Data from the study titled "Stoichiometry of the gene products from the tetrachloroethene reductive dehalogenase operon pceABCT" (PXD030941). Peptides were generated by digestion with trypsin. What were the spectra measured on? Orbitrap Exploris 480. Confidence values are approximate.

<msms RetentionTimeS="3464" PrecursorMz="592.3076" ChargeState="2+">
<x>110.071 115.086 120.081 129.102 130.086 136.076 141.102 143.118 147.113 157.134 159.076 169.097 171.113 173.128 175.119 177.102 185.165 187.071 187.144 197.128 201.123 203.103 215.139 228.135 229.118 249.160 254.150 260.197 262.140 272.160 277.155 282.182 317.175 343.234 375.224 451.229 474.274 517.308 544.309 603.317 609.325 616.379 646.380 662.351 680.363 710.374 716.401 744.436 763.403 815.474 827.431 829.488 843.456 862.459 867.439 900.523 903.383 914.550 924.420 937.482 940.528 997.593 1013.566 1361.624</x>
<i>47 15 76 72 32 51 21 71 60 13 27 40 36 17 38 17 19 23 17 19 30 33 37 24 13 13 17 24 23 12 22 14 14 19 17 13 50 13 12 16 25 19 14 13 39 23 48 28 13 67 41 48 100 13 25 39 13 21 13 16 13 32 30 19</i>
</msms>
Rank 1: DLGHVWTDIK
ID confidence: strong
Mods: none; Formula: C54H82N14O16; Theoretical neutral mass: 1182.6033 Da; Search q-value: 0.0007; Measured neutral mass: 1182.601 Da
Assigned peaks: 147.11 (y1); 260.20 (y2); 375.22 (y3); 662.35 (y5); 229.12 (b2); 924.42 (b8); 129.10 (y1-H2O); 130.09 (y1-NH3); 937.48 (y8-H2O); 201.12 (a2); 110.07 (H immonium)
Probably mixed in: ADPAIIEPVMK [z=2] - 187.07 (b2); 474.27 (y4); 603.32 (y5); 710.37 (b7); 716.40 (y6); 829.49 (y7); 900.52 (y8)